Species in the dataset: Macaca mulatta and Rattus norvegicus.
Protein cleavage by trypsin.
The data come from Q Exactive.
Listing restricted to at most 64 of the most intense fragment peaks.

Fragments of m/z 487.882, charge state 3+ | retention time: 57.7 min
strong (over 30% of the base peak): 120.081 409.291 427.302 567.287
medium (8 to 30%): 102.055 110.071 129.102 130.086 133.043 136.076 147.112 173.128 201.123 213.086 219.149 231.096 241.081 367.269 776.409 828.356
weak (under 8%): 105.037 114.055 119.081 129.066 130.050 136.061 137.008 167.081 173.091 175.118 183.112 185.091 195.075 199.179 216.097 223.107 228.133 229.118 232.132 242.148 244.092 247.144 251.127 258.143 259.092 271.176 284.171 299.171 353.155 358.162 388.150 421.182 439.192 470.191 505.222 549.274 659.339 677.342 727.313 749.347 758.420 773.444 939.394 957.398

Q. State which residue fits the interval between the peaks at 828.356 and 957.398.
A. They sit 129.042 apart, and that matches glutamate (E) (residue mass 129.043).

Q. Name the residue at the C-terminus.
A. Lysine (K)

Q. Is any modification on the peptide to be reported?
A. Yes, the peptide has carbamidomethylation on C7.

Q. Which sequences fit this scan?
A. EEFVETC[Carbamidomethyl]PGEHK - very strong

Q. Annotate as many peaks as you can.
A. Imm-F 120.081 | y5 567.287 | y1-H2O 129.102 | Imm-C(cam) 133.043 | a2 231.096 | Imm-H 110.071 | y1-NH3 130.086 | a1 102.055 | y7 828.356 | y1 147.112 | b2-H2O 241.081 | y5-H2O 549.274 | y2 284.171 | y8 957.398 | int PGEH 421.182 | y6 727.313 | b3-H2O 388.150 | y8-H2O 939.394 | b2 259.092 | y8-H2O++ 470.191 | b4 505.222